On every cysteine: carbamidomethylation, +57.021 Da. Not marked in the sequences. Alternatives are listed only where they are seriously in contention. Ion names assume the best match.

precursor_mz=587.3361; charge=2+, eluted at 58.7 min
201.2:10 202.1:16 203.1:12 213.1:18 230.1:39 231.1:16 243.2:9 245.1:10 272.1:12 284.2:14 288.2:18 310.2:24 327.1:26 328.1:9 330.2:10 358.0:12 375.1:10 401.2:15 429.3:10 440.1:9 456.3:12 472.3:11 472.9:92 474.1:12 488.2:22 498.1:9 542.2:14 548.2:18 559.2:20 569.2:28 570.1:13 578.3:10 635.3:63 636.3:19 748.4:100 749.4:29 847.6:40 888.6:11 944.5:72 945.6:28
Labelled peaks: 288.2 y2 | 401.2 y3 | 548.2 y4 | 635.3 y5 | 748.4 y6 | 847.6 y7 | 944.5 y8 | 472.9 y8(2+) | 230.1 b2 | 327.1 b3 | 213.1 b2-17 | 310.2 b3-17 | 202.1 a2 | 578.3 parent-18(2+) | 636.3 y5 M+1 | 749.4 y6 M+1 | 945.6 y8 M+1
Interpretation: NDPVLSFLLR
Reliability: confident
Other contenders: none found
Formula: C54H88N14O15; Calculated monoisotopic mass: 1172.6554 Da; Intensity explained: 68%; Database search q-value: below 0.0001; Source protein: Uncharacterized N-acetyltransferase YkwB (ykwB, Q796K9); Protein's organism: Bacillus subtilis

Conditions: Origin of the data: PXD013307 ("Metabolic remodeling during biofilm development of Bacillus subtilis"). The sample originates from Bacillus subtilis subsp. subtilis NCIB 3610 = ATCC 6051 = DSM 10. The sample: strain: NCIB 3610; material: pellicle biofilm cells; time: 28 h. Proteolytic enzyme: trypsin. Fragmentation mode: HCD. The fragment scans are low resolution (about ±0.5 m/z).